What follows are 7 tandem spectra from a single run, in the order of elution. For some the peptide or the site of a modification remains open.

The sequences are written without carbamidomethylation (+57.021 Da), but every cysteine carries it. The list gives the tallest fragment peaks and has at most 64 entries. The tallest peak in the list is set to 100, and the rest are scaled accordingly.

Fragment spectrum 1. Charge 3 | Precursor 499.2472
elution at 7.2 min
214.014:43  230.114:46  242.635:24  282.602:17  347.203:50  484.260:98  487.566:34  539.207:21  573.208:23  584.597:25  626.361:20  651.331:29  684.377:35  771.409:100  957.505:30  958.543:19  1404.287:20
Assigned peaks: y3 +TAR (347.203); y4 +H (484.260); y4^2 (242.635); y5 +K(lac) (684.377); y6 +S (771.409); y8 +SV (957.505); y12^2 (651.331)
Sequence: GHGSEASVSK(lac)HTAR
Confidence: 40%

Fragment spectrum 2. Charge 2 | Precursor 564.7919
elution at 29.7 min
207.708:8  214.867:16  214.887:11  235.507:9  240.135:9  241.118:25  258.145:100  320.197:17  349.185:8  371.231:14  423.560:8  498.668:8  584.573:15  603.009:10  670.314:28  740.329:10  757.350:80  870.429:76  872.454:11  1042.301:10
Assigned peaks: y3 +SSR (349.185); y6 +SSF (670.314); y7 +S (757.350); y8 +L (870.429); b2 +GK(lac) (258.145); b3 +L (371.231); y7-NH3 (740.329); b2-H2O (240.135); b2-NH3 (241.118)
Sequence: GK(lac)LSSSFSSR via the M+1 peak
Confidence: 40%

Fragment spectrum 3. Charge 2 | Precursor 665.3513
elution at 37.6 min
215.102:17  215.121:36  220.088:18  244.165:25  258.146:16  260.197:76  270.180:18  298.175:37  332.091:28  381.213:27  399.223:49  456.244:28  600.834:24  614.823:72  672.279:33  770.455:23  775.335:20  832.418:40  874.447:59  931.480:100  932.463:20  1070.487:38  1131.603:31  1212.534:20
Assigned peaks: y2 +IK (260.197); y8 (874.447); y9 +G (931.480); y10 +K(lac) (1131.603); y11^2 +P (614.823); b3 +TPK(lac) (399.223); b4 +G (456.244); b10 (1070.487); b3-H2O (381.213); internal-K(lac)G (258.146); internal-PK(lac)-CO (270.180); internal-PK(lac) (298.175)
Sequence: TPK(lac)GPSSVEDIK
Confidence: 40%

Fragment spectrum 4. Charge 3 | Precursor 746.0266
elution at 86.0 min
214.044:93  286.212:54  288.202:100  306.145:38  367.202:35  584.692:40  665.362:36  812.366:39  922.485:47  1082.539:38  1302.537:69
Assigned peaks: y3 +YGK (367.202); y8 (812.366); y12 (1302.537); b3 +TGF (306.145)
Sequence: TGFLK(lac)WKPDYDSAASEYGK via the M+1 peak
Confidence: 25%
Alternative assignments: TGFLKWK(lac)PDYDSAASEYGK via the M+1 peak, 15%

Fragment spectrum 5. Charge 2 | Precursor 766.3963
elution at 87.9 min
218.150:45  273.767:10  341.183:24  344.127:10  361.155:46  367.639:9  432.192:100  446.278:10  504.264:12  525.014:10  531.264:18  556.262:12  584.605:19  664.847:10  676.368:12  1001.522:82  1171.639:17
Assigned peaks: y3 +WLK (446.278); y5 +TE (676.368); y10 (1171.639); b2 +K(lac)C (361.155); b3 +A (432.192); b4 +V (531.264); b2-NH3 (344.127); internal-PVETE (556.262)
Sequence: K(lac)CAVPVETEWLK
Confidence: 40%

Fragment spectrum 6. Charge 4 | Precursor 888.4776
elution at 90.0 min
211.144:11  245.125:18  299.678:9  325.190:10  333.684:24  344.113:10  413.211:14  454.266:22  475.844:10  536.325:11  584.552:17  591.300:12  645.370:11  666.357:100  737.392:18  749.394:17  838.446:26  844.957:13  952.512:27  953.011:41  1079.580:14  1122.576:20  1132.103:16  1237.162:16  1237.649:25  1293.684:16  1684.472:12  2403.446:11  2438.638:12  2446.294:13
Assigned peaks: y3 +K(lac)GH (413.211); y6 +PGV (666.357); y6^2 (333.684); y7 +A (737.392); y8 +T (838.446); y10 +LQ (1079.580); y12^2 +PL (645.370); b8 (749.394); b16^2 (844.957); b18^2 +SQ (952.512); b22-H2O^2 (1122.576); internal-LP (211.144); internal-APGV (325.190); internal-PGVK(lac) (454.266); b18^2 M+1 (953.011)
Sequence: LGGEAAHLPHLRPLPESQPSSSPLLQTAPGVK(lac)GH
Confidence: 40%

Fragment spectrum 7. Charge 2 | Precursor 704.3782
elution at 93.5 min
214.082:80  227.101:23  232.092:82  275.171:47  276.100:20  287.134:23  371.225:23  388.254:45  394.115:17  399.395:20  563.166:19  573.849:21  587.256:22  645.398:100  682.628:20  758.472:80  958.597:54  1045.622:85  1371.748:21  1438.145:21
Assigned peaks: y3 +GAK (275.171); y4 +I (388.254); y6 +GK(lac) (645.398); y7 +L (758.472); y9 +SL (958.597); y10 +S (1045.622); b3 +SSG (232.092); y4-NH3 (371.225); b3-H2O (214.082); internal-SGM (276.100)
Sequence: SSGMSSLLGK(lac)IGAK
Confidence: 90%

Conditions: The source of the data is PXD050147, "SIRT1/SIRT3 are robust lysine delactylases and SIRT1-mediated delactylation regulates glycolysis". Sample organism: Homo sapiens. The study asks whether the sirtuins SIRT1 and SIRT3 remove lysine lactylation (Kla) and which proteins they target. Proteins from wild-type, SIRT1 knockout and SIRT3 knockout HepG2 cells were digested, and lactylated or acetylated peptides were enriched with pan-specific antibodies and quantified. HepG2 cell lysates were digested in solution with trypsin. Peptides were enriched with pan anti-Kla or pan anti-Kac antibody beads in NETN buffer, eluted with 0.1% TFA, and analysed label-free on a Q Exactive HF. Recorded for this sample: strain: HepG2; material: cells; health: hepatoblastoma; genotype: SIRT1 knockout; extract: lysine lactylation peptide enrichment (pan anti-Kla). Digestion enzyme: trypsin. Mass spectrometer Q Exactive HF, fragmentation HCD.